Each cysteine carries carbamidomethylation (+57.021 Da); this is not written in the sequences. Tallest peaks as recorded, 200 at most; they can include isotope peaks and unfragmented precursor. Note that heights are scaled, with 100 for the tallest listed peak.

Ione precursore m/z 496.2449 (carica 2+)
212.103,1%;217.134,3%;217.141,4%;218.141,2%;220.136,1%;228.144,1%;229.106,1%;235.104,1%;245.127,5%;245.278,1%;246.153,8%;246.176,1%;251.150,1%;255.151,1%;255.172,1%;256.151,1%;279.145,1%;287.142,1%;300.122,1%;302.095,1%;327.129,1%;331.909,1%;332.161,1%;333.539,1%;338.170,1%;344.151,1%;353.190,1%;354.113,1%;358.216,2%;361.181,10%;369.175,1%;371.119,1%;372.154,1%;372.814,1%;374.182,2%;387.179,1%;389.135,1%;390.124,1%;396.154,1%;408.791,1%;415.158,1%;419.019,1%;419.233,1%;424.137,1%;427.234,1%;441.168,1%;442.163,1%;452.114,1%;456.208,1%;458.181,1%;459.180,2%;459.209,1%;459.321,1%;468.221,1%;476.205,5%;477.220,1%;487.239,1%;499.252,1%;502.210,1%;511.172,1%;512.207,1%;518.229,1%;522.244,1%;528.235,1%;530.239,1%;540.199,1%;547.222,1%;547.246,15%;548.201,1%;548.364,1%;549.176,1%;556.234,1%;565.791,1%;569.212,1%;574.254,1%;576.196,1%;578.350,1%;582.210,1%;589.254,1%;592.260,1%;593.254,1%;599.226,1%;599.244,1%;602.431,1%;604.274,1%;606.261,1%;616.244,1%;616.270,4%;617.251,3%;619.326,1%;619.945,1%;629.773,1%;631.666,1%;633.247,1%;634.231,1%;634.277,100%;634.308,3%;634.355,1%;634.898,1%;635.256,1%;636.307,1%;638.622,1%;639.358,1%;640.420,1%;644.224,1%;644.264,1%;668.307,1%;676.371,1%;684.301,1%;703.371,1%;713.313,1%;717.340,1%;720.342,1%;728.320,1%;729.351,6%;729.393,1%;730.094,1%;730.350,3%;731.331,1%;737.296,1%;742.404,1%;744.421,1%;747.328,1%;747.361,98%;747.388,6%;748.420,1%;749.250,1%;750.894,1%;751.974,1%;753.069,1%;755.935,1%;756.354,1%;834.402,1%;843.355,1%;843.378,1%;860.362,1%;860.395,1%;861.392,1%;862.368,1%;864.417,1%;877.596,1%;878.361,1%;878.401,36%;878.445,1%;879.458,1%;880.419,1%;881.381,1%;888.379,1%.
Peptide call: IMISADDAR
How sure: near certain
Competing matches: nothing close
Modified residues: none; Molecular formula: C40H70N12O15S; Precursor error: -5.2 ppm; Share of listed intensity explained: 80%; Protein: UDP-N-acetylglucosamine 4,6-dehydratase (CCNA_00233, A0A0H3C4S3); Species: Caulobacter vibrioides; Termini: one end was not made by the enzyme; Order taken from the database: A8-R9
Assigned peaks:
246.15 → y2
361.18 → y3
476.21 → y4
547.25 → y5
634.28 → y6
747.36 → y7
374.18 → y7²⁺
878.40 → y8
245.13 → b2
358.22 → b3
228.14 → y2-H2O
344.15 → y3-NH3
459.18 → y4-NH3
616.27 → y6-H2O
617.25 → y6-NH3
729.35 → y7-H2O
860.40 → y8-H2O
861.39 → y8-NH3
427.23 → b4-H2O
728.32 → b7-H2O
217.13 → a2
487.24 → p-H2O²⁺
302.10 → int(ADD)
332.16 → int(MIS)
730.35 → y7-H2O+i

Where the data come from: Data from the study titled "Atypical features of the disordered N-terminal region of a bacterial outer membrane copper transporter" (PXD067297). Species of origin: Caulobacter vibrioides NA1000. Conditions of this sample: strain: NA1000; medium: PYE. The digestion used trypsin. Analysis was carried out on timsTOF Pro.